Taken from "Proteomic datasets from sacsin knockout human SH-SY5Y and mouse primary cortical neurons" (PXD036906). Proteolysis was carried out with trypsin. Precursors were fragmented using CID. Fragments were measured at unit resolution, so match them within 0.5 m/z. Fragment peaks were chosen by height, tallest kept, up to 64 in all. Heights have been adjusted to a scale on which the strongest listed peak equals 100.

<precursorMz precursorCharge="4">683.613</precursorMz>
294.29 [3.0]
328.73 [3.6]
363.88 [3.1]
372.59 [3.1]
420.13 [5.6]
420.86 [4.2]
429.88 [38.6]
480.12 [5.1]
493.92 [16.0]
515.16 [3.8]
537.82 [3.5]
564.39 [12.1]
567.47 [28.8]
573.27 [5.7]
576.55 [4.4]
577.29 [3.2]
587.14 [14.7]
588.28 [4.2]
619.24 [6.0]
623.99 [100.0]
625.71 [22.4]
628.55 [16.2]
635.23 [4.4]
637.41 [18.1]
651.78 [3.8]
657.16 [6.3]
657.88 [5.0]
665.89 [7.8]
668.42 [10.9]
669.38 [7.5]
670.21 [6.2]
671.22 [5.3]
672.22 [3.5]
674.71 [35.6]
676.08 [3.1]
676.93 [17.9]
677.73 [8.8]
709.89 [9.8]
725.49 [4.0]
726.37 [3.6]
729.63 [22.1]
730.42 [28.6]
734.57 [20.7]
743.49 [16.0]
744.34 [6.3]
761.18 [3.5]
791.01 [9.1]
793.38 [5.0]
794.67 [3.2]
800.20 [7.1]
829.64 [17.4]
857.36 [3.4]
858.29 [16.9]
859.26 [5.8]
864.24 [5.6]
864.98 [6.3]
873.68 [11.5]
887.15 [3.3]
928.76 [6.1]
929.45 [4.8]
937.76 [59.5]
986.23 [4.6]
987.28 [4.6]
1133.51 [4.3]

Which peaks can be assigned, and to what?
y8++ 429.88, b7++ 493.92, y11-H2O++ 564.39, b8++ 567.47, y11++ 573.27, y5+ 587.14, y5+ isotope 588.28, b9++ 623.99, y12++ 637.41, b11++ 730.42, y14++ 743.49, y7+ 761.18, y15-H2O++ 791.01, b13++ 829.64, b6+ 857.36, y8+ 858.29, y8+ isotope 859.26, y16++ 873.68, y17++ or b15++ 937.76, b8+ 1133.51

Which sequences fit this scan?
[TMT6plex]-IGQESLEFILVQADTPSSPSIDR
Reliability: secure

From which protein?
Neural cell adhesion molecule 1 (Ncam1, P13595), residues 486 to 508.

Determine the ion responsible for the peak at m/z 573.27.
m/z 573.27 corresponds to y11++, i.e. the last 11 residues (ADTPSSPSIDR), charge 2+.

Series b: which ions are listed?
b6, b7, b8, b9, b11 and b13.

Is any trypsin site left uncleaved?
It has none.